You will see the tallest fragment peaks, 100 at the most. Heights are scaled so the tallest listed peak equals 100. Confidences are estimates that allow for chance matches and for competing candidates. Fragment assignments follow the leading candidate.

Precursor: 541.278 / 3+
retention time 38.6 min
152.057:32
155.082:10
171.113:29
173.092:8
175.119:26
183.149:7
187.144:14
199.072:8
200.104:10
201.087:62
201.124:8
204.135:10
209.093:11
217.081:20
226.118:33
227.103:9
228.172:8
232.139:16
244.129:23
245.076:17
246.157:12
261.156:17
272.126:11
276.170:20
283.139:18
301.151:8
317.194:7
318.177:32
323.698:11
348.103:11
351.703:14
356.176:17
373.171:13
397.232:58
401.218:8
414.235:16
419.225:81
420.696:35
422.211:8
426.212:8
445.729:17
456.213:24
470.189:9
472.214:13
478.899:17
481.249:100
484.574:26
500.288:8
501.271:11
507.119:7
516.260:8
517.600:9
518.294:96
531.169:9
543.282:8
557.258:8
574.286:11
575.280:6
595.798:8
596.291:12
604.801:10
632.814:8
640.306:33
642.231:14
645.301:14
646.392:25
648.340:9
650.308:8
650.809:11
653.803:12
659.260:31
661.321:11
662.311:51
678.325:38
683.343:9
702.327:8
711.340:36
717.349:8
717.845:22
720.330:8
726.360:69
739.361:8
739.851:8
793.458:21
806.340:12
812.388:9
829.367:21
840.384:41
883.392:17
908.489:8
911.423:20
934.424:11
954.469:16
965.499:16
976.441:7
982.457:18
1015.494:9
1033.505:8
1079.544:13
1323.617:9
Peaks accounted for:
261.16 y2
318.18 y3
419.23 y4
518.29 y5
646.39 y6
323.70 y6^2
793.46 y7
397.23 y7^2
908.49 y8
965.50 y9
1079.54 y10
604.80 y11^2
1323.62 y12
662.31 y12^2
726.36 y13^2
484.57 y13^3
517.60 y14^3
171.11 b2
414.24 b4
543.28 b5
829.37 b8
976.44 b9
244.13 y2-NH3
301.15 y3-NH3
401.22 y4-H2O
500.29 y5-H2O
501.27 y5-NH3
595.80 y11-H2O^2
596.29 y11-NH3^2
653.80 y12-NH3^2
717.35 y13-H2O^2
717.85 y13-NH3^2
373.17 int. KDE
First choice: AVKDENGDFKVTGNK [0.99]
Modified residues: none | Calculated mass: 1620.8107 Da | Backbone bonds with an ion: 13 of 14 | From protein: Isobutyryl-CoA dehydrogenase (SPO0693, Q5LVK7) | Protein's organism: Ruegeria pomeroyi | Measured neutral mass: 1620.812 Da | Order not shown by the fragments: N14-K15

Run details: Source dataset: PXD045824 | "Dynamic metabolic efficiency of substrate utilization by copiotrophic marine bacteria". The study covers Alteromonas macleodii and Ruegeria pomeroyi DSS-3. Experimental condition: strain: DSS-3; material: cells; medium: glucose + acetate. Proteolytic enzyme: trypsin. Acquired on Orbitrap Fusion.